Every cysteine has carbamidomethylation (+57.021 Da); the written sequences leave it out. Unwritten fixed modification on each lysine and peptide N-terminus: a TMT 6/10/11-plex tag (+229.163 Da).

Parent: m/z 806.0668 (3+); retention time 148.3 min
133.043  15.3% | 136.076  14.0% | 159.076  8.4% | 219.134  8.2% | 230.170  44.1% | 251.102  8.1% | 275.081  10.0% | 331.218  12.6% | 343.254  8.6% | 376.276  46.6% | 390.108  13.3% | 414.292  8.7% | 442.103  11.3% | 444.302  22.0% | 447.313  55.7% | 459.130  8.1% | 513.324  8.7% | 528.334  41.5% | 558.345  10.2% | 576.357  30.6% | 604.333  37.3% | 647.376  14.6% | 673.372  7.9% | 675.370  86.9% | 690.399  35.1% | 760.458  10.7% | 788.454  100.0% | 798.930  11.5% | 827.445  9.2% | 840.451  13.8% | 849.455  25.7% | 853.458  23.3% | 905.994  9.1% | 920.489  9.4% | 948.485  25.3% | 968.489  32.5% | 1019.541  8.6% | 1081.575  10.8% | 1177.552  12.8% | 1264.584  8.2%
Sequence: TICALCNDSALDYNEAK
Conf.: confident, 99%
Explained intensity: 79%; Backbone bonds with an ion: 15 of 16; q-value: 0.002; Termini: one end was not made by the enzyme
Marked peaks:
133.043  15.3% <Imm-C(cam)> | 136.076  14.0% <Imm-Y> | 159.076  8.4% <internal-SA> | 219.134  8.2% <unassigned> | 230.170  44.1% <whole tag> | 251.102  8.1% <unassigned> | 275.081  10.0% <internal-CN> | 331.218  12.6% <b1> | 343.254  8.6% <unassigned> | 376.276  46.6% <y1> | 390.108  13.3% <internal-CND> | 414.292  8.7% <unassigned> | 442.103  11.3% <unassigned> | 444.302  22.0% <b2> | 447.313  55.7% <y2> | 459.130  8.1% <unassigned> | 513.324  8.7% <unassigned> | 528.334  41.5% <unassigned> | 558.345  10.2% <y3-H2O> | 576.357  30.6% <y3> | 604.333  37.3% <b3> | 647.376  14.6% <a4> | 673.372  7.9% <y4-NH3> | 675.370  86.9% <b4> | 690.399  35.1% <y4> | 760.458  10.7% <a5> | 788.454  100.0% <b5> | 798.930  11.5% <unassigned> | 827.445  9.2% <unassigned> | 840.451  13.8% <unassigned> | 849.455  25.7% <unassigned> | 853.458  23.3% <y5> | 905.994  9.1% <unassigned> | 920.489  9.4% <a6> | 948.485  25.3% <b6> | 968.489  32.5% <y6> | 1019.541  8.6% <unassigned> | 1081.575  10.8% <y7> | 1177.552  12.8% <b8> | 1264.584  8.2% <b9>

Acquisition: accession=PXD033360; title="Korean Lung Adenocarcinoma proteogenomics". The sample comes from Homo sapiens. Conditions of this sample: material: lung tissue; clinical group: never-smoker lung adenocarcinoma without EGFR or ALK alteration; extract: tryptic peptides, high-pH reversed-phase fraction, global proteome; fraction: 11. Protease for the digest: trypsin. Data were collected with HCD fragmentation on Q Exactive.